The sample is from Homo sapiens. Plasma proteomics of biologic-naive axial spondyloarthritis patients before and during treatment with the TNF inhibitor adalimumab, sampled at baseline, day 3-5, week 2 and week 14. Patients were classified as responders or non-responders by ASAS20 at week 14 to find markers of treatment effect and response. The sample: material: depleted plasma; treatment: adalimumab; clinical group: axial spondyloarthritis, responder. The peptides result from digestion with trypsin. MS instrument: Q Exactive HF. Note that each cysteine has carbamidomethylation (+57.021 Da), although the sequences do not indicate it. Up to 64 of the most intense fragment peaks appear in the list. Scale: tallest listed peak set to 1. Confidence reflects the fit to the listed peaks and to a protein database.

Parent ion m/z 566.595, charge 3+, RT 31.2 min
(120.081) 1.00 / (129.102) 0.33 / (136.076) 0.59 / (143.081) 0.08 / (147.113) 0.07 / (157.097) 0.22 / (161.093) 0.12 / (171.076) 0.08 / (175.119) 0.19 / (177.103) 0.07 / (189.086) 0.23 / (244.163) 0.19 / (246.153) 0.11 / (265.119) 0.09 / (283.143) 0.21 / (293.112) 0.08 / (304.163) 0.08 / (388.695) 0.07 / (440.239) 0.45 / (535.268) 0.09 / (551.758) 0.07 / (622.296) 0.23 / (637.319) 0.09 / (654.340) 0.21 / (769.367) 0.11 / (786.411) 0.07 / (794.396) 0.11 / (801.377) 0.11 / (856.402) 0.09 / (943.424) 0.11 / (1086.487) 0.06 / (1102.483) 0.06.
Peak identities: 120.081 imm(F) | 129.102 a2+ | 136.076 imm(Y) | 157.097 b2+ | 175.119 y1+ | 246.153 y2+ | 265.119 int(YE-CO) | 293.112 int(YE) | 304.163 b3+ | 440.239 y4+ | 551.758 y10++ | 637.319 y6-NH3+ | 654.340 y6+ | 801.377 y7+
Top candidate: VGFYESDVM[Oxidation]GR[Deamidated]GHAR
Confidence: 90%
Modified residues: oxidation on M9 and citrullination on R11
Molecular formula: C72H108N22O24S
Calculated monoisotopic mass: 1696.7628 Da
Backbone bonds with an ion: 8 of 14
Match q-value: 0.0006
From protein: Alpha-2-macroglobulin (A2M, P01023)
Residues: 705-719
Measured neutral mass: 1696.763 Da
Stretches of unproven order: V1-G2, Y4-E5, S6-V8, G10-R11, G12-H13